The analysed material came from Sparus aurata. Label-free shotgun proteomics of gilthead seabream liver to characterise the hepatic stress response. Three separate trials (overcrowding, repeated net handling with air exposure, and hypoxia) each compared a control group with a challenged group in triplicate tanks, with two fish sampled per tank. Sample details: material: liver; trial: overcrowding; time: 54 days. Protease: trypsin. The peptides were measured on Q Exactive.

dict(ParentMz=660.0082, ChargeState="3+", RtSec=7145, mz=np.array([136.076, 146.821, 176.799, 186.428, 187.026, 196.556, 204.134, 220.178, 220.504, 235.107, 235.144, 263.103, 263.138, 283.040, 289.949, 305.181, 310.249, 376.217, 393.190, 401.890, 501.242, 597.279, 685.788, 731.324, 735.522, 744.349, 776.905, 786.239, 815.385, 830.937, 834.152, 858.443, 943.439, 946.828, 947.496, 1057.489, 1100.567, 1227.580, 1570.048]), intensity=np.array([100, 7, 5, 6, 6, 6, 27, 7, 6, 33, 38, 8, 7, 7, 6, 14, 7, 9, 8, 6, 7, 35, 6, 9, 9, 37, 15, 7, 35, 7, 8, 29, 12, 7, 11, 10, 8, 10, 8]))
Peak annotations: y2 (204.134); y3 (305.181); y4 (376.217); y14++ (776.905); y15++ (858.443); b2 (263.138); b10-H2O (1227.580); a2 (235.144); immonium Y (136.076)
Peptide matches:
  VYYSSLNFRDIMLATGK [probable]
Formula: C90H140N22O26S
Mass error: -0.1 ppm
Cleavages seen: 5 of 16
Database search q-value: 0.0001
Taxon: Sparus aurata
Observed mass: 1977.003 Da
Stretches of unproven order: V1-Y2, S4-L13, G16-K17